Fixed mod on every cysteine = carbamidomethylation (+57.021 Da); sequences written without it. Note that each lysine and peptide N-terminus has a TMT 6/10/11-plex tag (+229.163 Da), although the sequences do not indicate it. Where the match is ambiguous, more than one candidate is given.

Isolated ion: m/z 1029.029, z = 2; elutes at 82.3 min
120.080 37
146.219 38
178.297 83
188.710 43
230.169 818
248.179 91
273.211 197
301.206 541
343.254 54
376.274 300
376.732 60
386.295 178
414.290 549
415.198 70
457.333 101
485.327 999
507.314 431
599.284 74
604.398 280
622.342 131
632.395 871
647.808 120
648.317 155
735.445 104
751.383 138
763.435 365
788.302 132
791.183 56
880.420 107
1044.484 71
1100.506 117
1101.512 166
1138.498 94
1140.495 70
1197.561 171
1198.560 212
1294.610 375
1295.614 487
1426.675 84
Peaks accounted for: b3 = 485.327, b4 = 632.395, whole tag = 230.169, b2 = 414.290, b1 = 301.206, y9 iso1 = 1295.614, y2 = 507.314, y9 = 1294.610, b5 = 763.435, y1 = 376.274, a4 = 604.398, y8 iso1 = 1198.560, a1 = 273.211, a2 = 386.295, y8 = 1197.561, y4 = 751.383, y3 = 622.342, y9++ = 647.808, y7 = 1100.506, y5 = 880.420, a3 = 457.333, y8++ = 599.284, int PPGY = 415.198, Imm-F = 120.080
Top hit: ALAFMPPGYEEDMK
Probability: 99%
Calculated monoisotopic mass: 2056.0415 Da; Matched intensity: 85%; Bonds covered: 12 of 13; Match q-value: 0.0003; Measured neutral mass: 2056.043 Da

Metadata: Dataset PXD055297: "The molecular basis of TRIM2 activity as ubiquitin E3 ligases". The study covers Homo sapiens and Mus musculus. The study identifies ubiquitination substrates of the E3 ligase TRIM2 with ubiquitin-specific proximity labelling and TMT proteomics in transfected HEK293-T cells, maps TMEM106B ubiquitination sites and interactors, and profiles the full proteome of wild type versus TRIM2/TRIM3 double knockout mouse stem cell-derived neurons. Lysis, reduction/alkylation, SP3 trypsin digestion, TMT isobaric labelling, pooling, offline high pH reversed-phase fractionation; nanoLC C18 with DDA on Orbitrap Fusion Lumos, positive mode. Proteins were cut into peptides with trypsin. Fragmentation method: HCD.